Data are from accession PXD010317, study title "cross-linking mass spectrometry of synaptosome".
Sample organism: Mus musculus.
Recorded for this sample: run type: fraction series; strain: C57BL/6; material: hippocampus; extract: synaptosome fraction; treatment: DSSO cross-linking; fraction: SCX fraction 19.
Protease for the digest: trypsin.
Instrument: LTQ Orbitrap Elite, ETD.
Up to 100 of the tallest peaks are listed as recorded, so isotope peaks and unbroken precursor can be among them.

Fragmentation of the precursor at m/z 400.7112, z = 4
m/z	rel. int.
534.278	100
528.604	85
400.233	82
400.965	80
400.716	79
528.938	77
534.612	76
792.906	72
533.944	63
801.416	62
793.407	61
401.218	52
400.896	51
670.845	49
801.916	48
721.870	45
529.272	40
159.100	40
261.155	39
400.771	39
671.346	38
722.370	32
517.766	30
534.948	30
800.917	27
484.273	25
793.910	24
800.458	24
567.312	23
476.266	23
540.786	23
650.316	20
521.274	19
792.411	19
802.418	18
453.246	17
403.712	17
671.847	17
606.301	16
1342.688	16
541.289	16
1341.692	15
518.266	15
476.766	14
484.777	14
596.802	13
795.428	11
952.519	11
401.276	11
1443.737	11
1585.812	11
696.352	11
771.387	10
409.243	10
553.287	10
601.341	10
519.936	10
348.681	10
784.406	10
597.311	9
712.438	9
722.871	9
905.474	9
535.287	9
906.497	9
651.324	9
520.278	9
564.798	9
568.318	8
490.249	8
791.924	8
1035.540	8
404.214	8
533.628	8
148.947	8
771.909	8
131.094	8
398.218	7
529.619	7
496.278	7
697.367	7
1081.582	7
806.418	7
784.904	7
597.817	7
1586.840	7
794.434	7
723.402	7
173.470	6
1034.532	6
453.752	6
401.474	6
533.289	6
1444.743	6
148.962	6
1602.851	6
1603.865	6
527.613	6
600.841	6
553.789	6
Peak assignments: z1 = 159.100; c3 = 261.155; z6²⁺ = 348.681; z7²⁺ = 398.218; c7²⁺ = 403.712; c7²⁺ M+1 = 404.214; z3 = 409.243; c8²⁺ = 453.246; c8²⁺ M+1 = 453.752; z8²⁺ = 476.266; z8²⁺ M+1 = 476.766; z4 = 496.278; p³⁺ = 533.944; p³⁺ M+1 = 534.278; p³⁺ M+2 = 534.612; p³⁺ M+3 = 534.948; z9²⁺ = 540.786; z9²⁺ M+1 = 541.289; c10²⁺ = 553.287; c10²⁺ M+1 = 553.789; z5 = 567.312; z5+H = 568.318; c11²⁺ = 596.802; c6 = 650.316; c6 M+1 = 651.324; z11²⁺ = 670.845; z11²⁺ M+1 = 671.346; z11²⁺ M+2 = 671.847; z6 = 696.352; z6+H = 697.367; c13²⁺ = 721.870; c13²⁺ M+1 = 722.370; c13²⁺ M+2 = 722.871; c7 = 806.418; c8 = 905.474; c9 = 1034.532; c9 M+1 = 1035.540; z9+H = 1081.582; z11+H = 1341.692; z11+H M+1 = 1342.688
Leading candidate: VSGYPERVEASLHR
Conf.: high, 99%
Not ruled out: none
Mods: none | Chemical formula: C69H110N22O22 | Theoretical neutral mass: 1598.8165 Da | Mass error: -0.5 ppm | Backbone bonds with an ion: 9 of 13 | Species: Mus musculus